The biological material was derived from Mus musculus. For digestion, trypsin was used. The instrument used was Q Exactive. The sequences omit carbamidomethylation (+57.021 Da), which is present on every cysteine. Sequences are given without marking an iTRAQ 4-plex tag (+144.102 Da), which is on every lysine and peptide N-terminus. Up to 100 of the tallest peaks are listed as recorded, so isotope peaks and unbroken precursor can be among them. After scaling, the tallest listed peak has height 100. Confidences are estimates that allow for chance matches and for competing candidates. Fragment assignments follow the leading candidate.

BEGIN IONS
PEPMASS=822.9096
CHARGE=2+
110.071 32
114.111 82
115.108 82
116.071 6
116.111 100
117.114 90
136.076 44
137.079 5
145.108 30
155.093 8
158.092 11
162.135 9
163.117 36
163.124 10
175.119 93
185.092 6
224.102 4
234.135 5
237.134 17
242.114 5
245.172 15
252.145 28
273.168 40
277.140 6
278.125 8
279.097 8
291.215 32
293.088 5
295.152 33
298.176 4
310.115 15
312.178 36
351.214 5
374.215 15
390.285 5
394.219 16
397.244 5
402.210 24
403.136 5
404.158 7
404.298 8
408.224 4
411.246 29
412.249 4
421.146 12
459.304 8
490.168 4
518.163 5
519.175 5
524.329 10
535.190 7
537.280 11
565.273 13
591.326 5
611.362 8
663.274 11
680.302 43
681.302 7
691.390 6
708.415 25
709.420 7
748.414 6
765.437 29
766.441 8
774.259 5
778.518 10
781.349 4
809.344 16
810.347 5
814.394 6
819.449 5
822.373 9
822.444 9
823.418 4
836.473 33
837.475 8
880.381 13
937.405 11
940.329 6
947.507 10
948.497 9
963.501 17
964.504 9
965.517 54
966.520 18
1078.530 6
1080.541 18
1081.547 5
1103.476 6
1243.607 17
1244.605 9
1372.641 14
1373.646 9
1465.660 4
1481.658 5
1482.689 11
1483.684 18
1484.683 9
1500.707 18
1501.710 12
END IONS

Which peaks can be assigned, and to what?
175.119 = y1, 312.178 = y2, 411.246 = y3, 524.329 = y4, 611.362 = y5, 708.415 = y6, 765.437 = y7, 836.473 = y8, 965.517 = y9, 1080.541 = y10, 1243.607 = y11, 1372.641 = y12, 273.168 = b1, 402.210 = b2, 565.273 = b3, 680.302 = b4, 809.344 = b5, 880.381 = b6, 937.405 = b7, 158.092 = y1-NH3, 295.152 = y2-NH3, 394.219 = y3-NH3, 691.390 = y6-NH3, 748.414 = y7-NH3, 819.449 = y8-NH3, 947.507 = y9-H2O, 948.497 = y9-NH3, 663.274 = b4-NH3, 1103.476 = b9-H2O, 245.172 = a1, 374.215 = a2, 537.280 = a3, 781.349 = a5, 814.394 = precursor-NH3++, 185.092 = internal PS, 224.102 = internal GPS-H2O, 237.134 = internal VH, 242.114 = internal GPS, 279.097 = internal YD, 298.176 = internal PSI, 397.244 = internal PSIV, 110.071 = imm(H), 136.076 = imm(Y), 145.108 = whole tag, 114.111 = reporter ion, 115.108 = reporter ion, 116.111 = reporter ion, 117.114 = reporter ion, 137.079 = imm(Y) M+1, 412.249 = y3 M+1, 681.302 = b4 M+1, 709.420 = y6 M+1, 766.441 = y7 M+1, 810.347 = b5 M+1, 837.475 = y8 M+1, 966.520 = y9 M+1, 1081.547 = y10 M+1, 1244.605 = y11 M+1, 1373.646 = y12 M+1

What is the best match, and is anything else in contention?
QEYDEAGPSIVHR
Confidence: firm, 99%

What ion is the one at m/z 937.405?
What appears at m/z 937.405 is b7, namely the first 7 residues (QEYDEAG), charge 1+.

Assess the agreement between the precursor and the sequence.
Theory gives m/z 822.9085; the error is then +1.3 ppm.

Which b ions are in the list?
b1, b2, b3, b4, b5, b6 and b7.